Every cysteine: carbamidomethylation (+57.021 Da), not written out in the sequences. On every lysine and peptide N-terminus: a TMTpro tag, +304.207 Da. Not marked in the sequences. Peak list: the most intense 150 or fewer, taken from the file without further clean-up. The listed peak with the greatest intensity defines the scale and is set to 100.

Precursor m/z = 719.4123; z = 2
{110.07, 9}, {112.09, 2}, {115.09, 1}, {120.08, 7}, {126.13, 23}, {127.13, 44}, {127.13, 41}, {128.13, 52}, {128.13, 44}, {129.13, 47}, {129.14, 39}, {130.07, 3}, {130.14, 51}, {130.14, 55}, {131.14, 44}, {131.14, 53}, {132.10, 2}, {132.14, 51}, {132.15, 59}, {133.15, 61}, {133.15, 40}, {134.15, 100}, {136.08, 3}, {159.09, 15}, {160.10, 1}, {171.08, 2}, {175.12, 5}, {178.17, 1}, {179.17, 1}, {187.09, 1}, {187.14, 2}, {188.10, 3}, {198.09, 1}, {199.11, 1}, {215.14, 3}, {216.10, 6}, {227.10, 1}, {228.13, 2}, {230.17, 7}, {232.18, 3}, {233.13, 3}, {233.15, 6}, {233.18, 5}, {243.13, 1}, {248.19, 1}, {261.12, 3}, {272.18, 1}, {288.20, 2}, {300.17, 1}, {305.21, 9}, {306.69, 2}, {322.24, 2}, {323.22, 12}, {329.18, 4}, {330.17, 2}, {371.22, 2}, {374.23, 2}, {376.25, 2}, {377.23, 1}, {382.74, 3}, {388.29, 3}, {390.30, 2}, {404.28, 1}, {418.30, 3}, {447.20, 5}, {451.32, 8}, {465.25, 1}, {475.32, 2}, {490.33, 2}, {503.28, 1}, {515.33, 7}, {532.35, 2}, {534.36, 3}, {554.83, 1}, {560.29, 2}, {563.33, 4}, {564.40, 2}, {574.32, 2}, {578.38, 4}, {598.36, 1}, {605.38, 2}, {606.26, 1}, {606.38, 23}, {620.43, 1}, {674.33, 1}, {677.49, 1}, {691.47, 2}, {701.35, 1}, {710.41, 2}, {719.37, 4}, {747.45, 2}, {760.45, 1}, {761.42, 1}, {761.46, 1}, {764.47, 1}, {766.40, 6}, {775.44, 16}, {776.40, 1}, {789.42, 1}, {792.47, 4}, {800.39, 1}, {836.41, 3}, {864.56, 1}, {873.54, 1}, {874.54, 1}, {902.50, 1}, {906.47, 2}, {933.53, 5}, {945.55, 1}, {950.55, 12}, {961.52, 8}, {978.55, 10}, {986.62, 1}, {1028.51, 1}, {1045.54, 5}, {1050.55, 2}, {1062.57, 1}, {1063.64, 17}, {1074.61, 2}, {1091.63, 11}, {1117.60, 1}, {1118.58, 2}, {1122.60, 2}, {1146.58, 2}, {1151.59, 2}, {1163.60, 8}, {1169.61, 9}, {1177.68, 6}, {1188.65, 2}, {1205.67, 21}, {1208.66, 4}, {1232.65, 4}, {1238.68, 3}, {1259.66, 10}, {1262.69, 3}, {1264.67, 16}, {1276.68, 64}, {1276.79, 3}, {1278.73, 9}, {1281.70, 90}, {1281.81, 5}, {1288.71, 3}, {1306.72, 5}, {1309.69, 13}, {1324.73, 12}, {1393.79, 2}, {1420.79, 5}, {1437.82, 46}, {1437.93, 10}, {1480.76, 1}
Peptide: ARPYWLNTL
Certainty: 99%
Formula: C62[13C]7H105N15[15N]2O16
Calculated mass: 1436.8101 Da
Mass error: -0.0 ppm
Explained intensity: 68%
Bonds covered: 7 of 8
Protein match: Peptidase inhibitor 16 (PI16, A0A9F2NPS4)
Residues: 684-692
Neutral mass: 1436.810 Da
Marked peaks: [(233.15, "y2"), (906.47, "y7"), (1062.57, "y8"), (376.25, "b1"), (532.35, "b2"), (792.47, "b4"), (978.55, "b5"), (1091.63, "b6"), (1205.67, "b7"), (1306.72, "b8"), (215.14, "y2-H2O"), (329.18, "y3-H2O"), (330.17, "y3-NH3"), (1045.54, "y8-NH3"), (515.33, "b2-NH3"), (775.44, "b4-NH3"), (961.52, "b5-NH3"), (1074.61, "b6-NH3"), (1188.65, "b7-NH3"), (1288.71, "b8-H2O"), (764.47, "a4"), (950.55, "a5"), (1063.64, "a6"), (1177.68, "a7"), (1278.73, "a8"), (710.41, "prec-H2O^2"), (1437.82, "prec"), (112.09, "Imm-R-NH3"), (136.08, "Imm-Y"), (159.09, "Imm-W"), (305.21, "whole tag"), (126.13, "reporter ion"), (127.13, "reporter ion"), (127.13, "reporter ion"), (128.13, "reporter ion"), (128.13, "reporter ion"), (129.13, "reporter ion"), (129.14, "reporter ion"), (130.14, "reporter ion"), (130.14, "reporter ion"), (131.14, "reporter ion"), (131.14, "reporter ion"), (132.14, "reporter ion"), (132.15, "reporter ion"), (133.15, "reporter ion"), (133.15, "reporter ion"), (134.15, "reporter ion"), (160.10, "Imm-W+i")]

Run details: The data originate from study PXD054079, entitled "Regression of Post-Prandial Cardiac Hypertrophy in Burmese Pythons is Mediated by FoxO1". Taxon: Python bivittatus. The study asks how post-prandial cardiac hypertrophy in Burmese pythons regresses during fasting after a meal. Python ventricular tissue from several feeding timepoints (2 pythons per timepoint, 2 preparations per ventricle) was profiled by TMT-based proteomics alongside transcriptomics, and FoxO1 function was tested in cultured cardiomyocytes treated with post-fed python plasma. Sample details: material: heart ventricle tissue; mixed: pooled feeding timepoints (TMT multiplex). Enzyme used for proteolysis: trypsin. The mass spectrometer used for acquisition was Q Exactive HF-X. These are deconvoluted peaks, so an ion of higher charge, the precursor included, can appear at its 1+ m/z.